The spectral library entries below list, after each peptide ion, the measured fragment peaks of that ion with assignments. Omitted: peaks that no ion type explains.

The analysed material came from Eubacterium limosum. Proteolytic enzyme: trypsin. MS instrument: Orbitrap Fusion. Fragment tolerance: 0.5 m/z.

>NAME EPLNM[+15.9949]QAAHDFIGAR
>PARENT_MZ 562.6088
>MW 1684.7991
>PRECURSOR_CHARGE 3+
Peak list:
1. 782.28 = 8.5 b7-H2O
2. 730.54 = 18.1 y13²⁺
3. 711.25 = 8.3 b6-H2O
4. 679.43 = 21.7 y6 M+1
5. 678.54 = 100.0 y6
6. 674.07 = 61.8 y12²⁺
7. 626.90 = 15.4 b11-H2O²⁺
8. 617.02 = 51.6 y11²⁺
9. 583.28 = 17.4 b5-H2O
10. 556.69 = 51.5 precursor-H2O³⁺
11. 543.39 = 50.7 y10²⁺
12. 487.38 = 90.9 y13³⁺
13. 479.40 = 40.2 y9²⁺
14. 449.64 = 15.0 y12³⁺
15. 443.79 = 22.8 y8²⁺
16. 416.33 = 14.4 y4
17. 408.39 = 23.3 y7²⁺
18. 303.11 = 21.0 y3
Confidence in the match: 0.99